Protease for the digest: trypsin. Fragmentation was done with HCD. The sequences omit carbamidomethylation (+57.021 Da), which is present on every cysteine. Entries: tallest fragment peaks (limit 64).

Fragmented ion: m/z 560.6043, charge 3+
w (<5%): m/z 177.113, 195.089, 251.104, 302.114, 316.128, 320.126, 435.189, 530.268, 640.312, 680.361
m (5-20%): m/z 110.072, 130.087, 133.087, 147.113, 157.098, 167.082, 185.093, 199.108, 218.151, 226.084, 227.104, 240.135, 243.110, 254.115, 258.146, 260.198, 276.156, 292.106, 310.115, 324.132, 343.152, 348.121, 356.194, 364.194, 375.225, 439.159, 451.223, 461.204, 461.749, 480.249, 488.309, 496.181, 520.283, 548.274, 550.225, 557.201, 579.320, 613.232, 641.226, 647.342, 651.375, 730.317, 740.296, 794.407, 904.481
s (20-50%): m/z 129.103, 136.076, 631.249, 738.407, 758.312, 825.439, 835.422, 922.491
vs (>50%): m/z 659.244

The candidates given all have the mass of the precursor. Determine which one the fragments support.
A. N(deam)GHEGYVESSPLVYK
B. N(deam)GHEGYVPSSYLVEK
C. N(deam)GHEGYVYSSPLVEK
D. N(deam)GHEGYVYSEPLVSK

Choice B (N(deam)GHEGYVPSSYLVEK).

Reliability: confident, 99%
Identified fragments:
m/z 110.072: Imm-H
m/z 129.103: y1-18
m/z 130.087: y1-17
m/z 136.076: Imm-Y
m/z 147.113: y1
m/z 157.098: PS-28 internal
m/z 167.082: PS-18 internal
m/z 185.093: PS internal
m/z 195.089: GH internal
m/z 251.104: SY internal
m/z 258.146: y2-18
m/z 276.156: y2
m/z 292.106: b3-18
m/z 310.115: b3
m/z 324.132: GHE internal
m/z 375.225: y3
m/z 435.189: PSSY internal
m/z 439.159: b4
m/z 451.223: SSYL internal
m/z 461.749: y8(2+)
m/z 488.309: y4
m/z 496.181: b5
m/z 548.274: PSSYL internal
m/z 631.249: a6
m/z 647.342: PSSYLV internal
m/z 651.375: y5
m/z 659.244: b6
m/z 730.317: a7
m/z 738.407: y6
m/z 740.296: b7-18
m/z 758.312: b7
m/z 825.439: y7
m/z 904.481: y8-18
m/z 922.491: y8